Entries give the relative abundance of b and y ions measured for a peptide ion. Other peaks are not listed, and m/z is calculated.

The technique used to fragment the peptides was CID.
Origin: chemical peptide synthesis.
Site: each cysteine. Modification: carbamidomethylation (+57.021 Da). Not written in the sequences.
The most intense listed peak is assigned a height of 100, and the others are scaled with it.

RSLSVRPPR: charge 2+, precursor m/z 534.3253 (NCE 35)
(175.119,3) "y1"
(244.140,1) "b2"
(263.166,1) "y4(2+)"
(272.166,1) "b5(2+)"
(272.172,1) "y2"
(350.217,1) "b6(2+)"
(356.217,1) "y6(2+)"
(357.224,1) "b3"
(369.224,3) "y3"
(398.743,1) "b7(2+)"
(444.257,2) "b4"
(447.269,5) "b8(2+)"
(456.275,35) "y8(2+)"
(525.326,100) "y4"
(543.325,2) "b5"
(624.394,2) "y5"
(699.426,3) "b6"
(711.426,1) "y6"
(796.479,1) "b7"
(824.510,1) "y7"
(893.532,3) "b8"
(911.542,3) "y8"

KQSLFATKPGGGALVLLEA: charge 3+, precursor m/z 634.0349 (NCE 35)
(219.098,4) "y2"
(229.142,1) "b4(2+)"
(257.161,1) "b2"
(332.182,3) "y3"
(344.193,1) "b3"
(388.719,1) "b7(2+)"
(445.266,4) "y4"
(452.766,4) "b8(2+)"
(457.277,1) "b4"
(501.293,1) "b9(2+)"
(544.334,2) "y5"
(558.314,1) "b11(2+)"
(586.825,1) "b12(2+)"
(613.361,1) "y13(2+)"
(648.880,1) "y14(2+)"
(657.418,1) "y6"
(675.382,1) "b6"
(678.885,3) "b14(2+)"
(722.414,1) "y15(2+)"
(728.420,32) "b15(2+)"
(728.455,32) "y7"
(776.430,3) "b7"
(784.962,58) "b16(2+)"
(822.472,1) "y17(2+)"
(841.504,100) "b17(2+)"
(842.498,28) "y9"
(886.501,16) "y18(2+)"
(899.520,1) "y10"
(904.525,1) "b8"
(906.025,41) "b18(2+)"
(996.572,2) "y11"
(1001.578,1) "b9"
(1058.599,1) "b10"
(1115.621,1) "b11"
(1124.667,1) "y12"
(1172.642,1) "b12"
(1225.715,1) "y13"
(1643.937,1) "y17"

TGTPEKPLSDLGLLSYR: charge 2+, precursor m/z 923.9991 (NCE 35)
(260.124,1) "b3"
(338.182,1) "y2"
(357.177,1) "b4"
(425.214,3) "y3"
(456.245,1) "b9(2+)"
(486.219,2) "b5"
(512.277,1) "y9(2+)"
(538.298,3) "y4"
(570.301,1) "b11(2+)"
(614.314,2) "b6"
(617.346,1) "y11(2+)"
(651.382,1) "y5"
(655.354,1) "b13(2+)"
(681.393,11) "y12(2+)"
(708.404,6) "y6"
(711.367,1) "b7"
(745.914,1) "y13(2+)"
(755.412,1) "b15(2+)"
(794.441,37) "y14(2+)"
(821.488,27) "y7"
(824.451,2) "b8"
(844.965,5) "y15(2+)"
(873.475,1) "y16(2+)"
(911.483,1) "b9"
(936.515,4) "y8"
(1023.547,8) "y9"
(1026.510,11) "b10"
(1136.631,3) "y10"
(1139.594,1) "b11"
(1196.616,1) "b12"
(1233.684,100) "y11"
(1309.700,2) "b13"
(1361.779,7) "y12"
(1422.784,2) "b14"
(1490.821,2) "y13"
(1509.816,1) "b15"
(1587.874,3) "y14"
(1672.879,1) "b16"

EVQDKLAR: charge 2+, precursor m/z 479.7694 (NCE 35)
(175.119,45) "y1"
(244.171,21) "y4(2+)"
(246.156,15) "y2"
(301.685,22) "y5(2+)"
(357.177,100) "b3"
(357.195,100) "b6(2+)"
(359.240,48) "y3"
(365.714,44) "y6(2+)"
(392.714,6) "b7(2+)"
(415.248,84) "y7(2+)"
(472.204,49) "b4"
(487.335,55) "y4"
(600.299,13) "b5"
(602.362,53) "y5"
(713.383,14) "b6"
(730.421,44) "y6"
(784.420,49) "b7"
(829.489,2) "y7"

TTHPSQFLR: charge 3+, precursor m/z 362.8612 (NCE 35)
(170.584,1) "b3(2+)"
(175.119,46) "y1"
(203.103,8) "b2"
(218.139,10) "y3(2+)"
(219.111,5) "b4(2+)"
(262.627,20) "b5(2+)"
(282.169,11) "y4(2+)"
(288.203,43) "y2"
(326.656,55) "b6(2+)"
(340.162,37) "b3"
(374.211,92) "y6(2+)"
(400.190,12) "b7(2+)"
(435.271,100) "y3"
(437.214,11) "b4"
(442.741,30) "y7(2+)"
(456.732,15) "b8(2+)"
(493.264,69) "y8(2+)"
(524.246,5) "b5"
(563.330,15) "y4"
(650.362,3) "y5"
(652.305,6) "b6"
(747.415,6) "y6"
(799.373,1) "b7"

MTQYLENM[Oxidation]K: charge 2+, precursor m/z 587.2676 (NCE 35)
(233.095,12) "b2"
(269.121,1) "y4(2+)"
(294.148,5) "y2"
(325.663,4) "y5(2+)"
(361.154,15) "b3"
(408.191,54) "y3"
(471.223,52) "y7(2+)"
(521.747,35) "y8(2+)"
(524.217,28) "b4"
(537.234,75) "y4"
(637.301,27) "b5"
(650.318,67) "y5"
(766.344,28) "b6"
(813.381,100) "y6"
(880.387,3) "b7"
(941.440,51) "y7"
(1027.422,5) "b8"
(1042.487,15) "y8"

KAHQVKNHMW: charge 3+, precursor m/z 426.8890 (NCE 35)
(169.103,1) "b3(2+)"
(200.139,2) "b2"
(205.097,43) "y1"
(233.132,3) "b4(2+)"
(237.102,5) "y3(2+)"
(282.666,5) "b5(2+)"
(294.123,1) "y4(2+)"
(336.138,45) "y2"
(337.198,8) "b3"
(346.714,11) "b6(2+)"
(407.705,93) "y6(2+)"
(465.257,7) "b4"
(471.734,7) "y7(2+)"
(472.265,48) "b8(2+)"
(537.785,100) "b9(2+)"
(540.264,44) "y8(2+)"
(564.325,7) "b5"
(575.782,60) "y9(2+)"
(587.240,7) "y4"
(692.420,1) "b6"
(715.334,4) "y5"
(806.463,1) "b7"
(814.403,1) "y6"
(942.461,1) "y7"
(943.522,1) "b8"

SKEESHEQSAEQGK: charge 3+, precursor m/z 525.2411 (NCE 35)
(166.600,1) "y3(2+)"
(173.092,2) "b3(2+)"
(204.134,3) "y2"
(216.134,8) "b2"
(231.121,1) "y4(2+)"
(281.129,1) "b5(2+)"
(310.156,1) "y6(2+)"
(332.193,9) "y3"
(345.177,6) "b3"
(349.659,2) "b6(2+)"
(374.185,1) "y7(2+)"
(414.180,16) "b7(2+)"
(438.707,1) "y8(2+)"
(461.235,9) "y4"
(474.219,8) "b4"
(478.209,13) "b8(2+)"
(507.236,100) "y9(2+)"
(532.273,2) "y5"
(550.752,17) "y10(2+)"
(557.244,4) "b10(2+)"
(615.273,10) "y11(2+)"
(619.305,16) "y6"
(679.795,81) "y12(2+)"
(698.310,14) "b6"
(714.305,2) "b13(2+)"
(747.363,7) "y7"
(827.353,2) "b7"
(876.406,6) "y8"
(955.412,1) "b8"
(1100.497,1) "y10"

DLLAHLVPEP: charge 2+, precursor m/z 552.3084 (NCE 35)
(229.118,1) "b2"
(245.113,1) "y2"
(332.195,1) "b6(2+)"
(342.166,61) "y3"
(342.202,61) "b3"
(346.192,1) "y6(2+)"
(381.711,1) "y7(2+)"
(381.729,1) "b7(2+)"
(413.239,1) "b4"
(430.255,1) "b8(2+)"
(438.253,1) "y8(2+)"
(441.234,1) "y4"
(494.777,2) "b9(2+)"
(494.795,2) "y9(2+)"
(663.382,2) "b6"
(691.377,1) "y6"
(762.414,100) "y7"
(762.451,100) "b7"
(859.504,2) "b8"
(875.499,1) "y8"
(988.546,23) "b9"
(988.583,23) "y9"

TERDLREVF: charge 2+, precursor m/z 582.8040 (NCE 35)
(166.086,1) "y1"
(231.098,3) "b2"
(251.616,1) "b4(2+)"
(265.155,2) "y2"
(275.653,1) "y4(2+)"
(308.158,1) "b5(2+)"
(332.195,1) "y5(2+)"
(386.209,19) "b6(2+)"
(387.199,7) "b3"
(394.197,6) "y3"
(450.730,48) "b7(2+)"
(467.759,61) "y7(2+)"
(500.265,29) "b8(2+)"
(502.226,98) "b4"
(532.280,4) "y8(2+)"
(550.298,5) "y4"
(615.310,4) "b5"
(663.382,100) "y5"
(771.411,1) "b6"
(778.409,12) "y6"
(900.453,1) "b7"
(934.510,1) "y7"
(999.522,1) "b8"

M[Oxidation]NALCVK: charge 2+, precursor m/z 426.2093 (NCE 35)
(147.113,20) "y1"
(246.181,33) "y2"
(260.152,1) "y4(2+)"
(262.086,53) "b2"
(295.670,1) "y5(2+)"
(333.123,59) "b3"
(406.212,65) "y3"
(446.207,15) "b4"
(519.296,100) "y4"
(590.333,83) "y5"
(606.237,14) "b5"
(704.376,15) "y6"
(705.306,16) "b6"

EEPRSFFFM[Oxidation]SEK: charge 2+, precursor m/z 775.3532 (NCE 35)
(259.092,1) "b2"
(276.155,1) "y2"
(356.145,1) "b3"
(363.187,4) "y3"
(373.677,1) "b6(2+)"
(402.683,1) "y6(2+)"
(447.211,1) "b7(2+)"
(476.218,1) "y7(2+)"
(510.223,2) "y4"
(512.246,2) "b4"
(519.734,1) "y8(2+)"
(520.745,1) "b8(2+)"
(594.263,2) "b9(2+)"
(597.784,1) "y9(2+)"
(599.278,1) "b5"
(637.779,8) "b10(2+)"
(646.311,100) "y10(2+)"
(657.291,4) "y5"
(702.300,4) "b11(2+)"
(746.347,3) "b6"
(804.360,2) "y6"
(893.415,6) "b7"
(951.428,1) "y7"
(1038.460,3) "y8"
(1040.484,6) "b8"
(1187.519,4) "b9"
(1194.561,1) "y9"
(1274.551,2) "b10"
(1291.614,1) "y10"
(1403.594,8) "b11"

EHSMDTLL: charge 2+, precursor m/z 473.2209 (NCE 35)
(132.102,1) "y1"
(243.094,1) "b4(2+)"
(245.186,8) "y2"
(267.109,1) "b2"
(346.234,2) "y3"
(351.132,1) "b6(2+)"
(354.141,1) "b3"
(407.674,67) "b7(2+)"
(461.261,1) "y4"
(485.181,1) "b4"
(592.301,1) "y5"
(600.208,5) "b5"
(679.333,1) "y6"
(701.256,17) "b6"
(814.340,100) "b7"
(816.392,1) "y7"

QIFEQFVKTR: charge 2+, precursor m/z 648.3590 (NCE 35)
(242.150,10) "b2"
(276.167,22) "y2"
(389.732,14) "y6(2+)"
(404.262,44) "y3"
(454.253,5) "y7(2+)"
(503.330,30) "y4"
(510.779,2) "b8(2+)"
(518.261,8) "b4"
(527.788,74) "y8(2+)"
(561.303,1) "b9(2+)"
(584.330,18) "y9(2+)"
(650.398,2) "y5"
(778.457,49) "y6"
(793.388,6) "b6"
(892.456,11) "b7"
(907.500,36) "y7"
(1020.551,3) "b8"
(1054.568,100) "y8"
(1121.599,5) "b9"
(1167.652,1) "y9"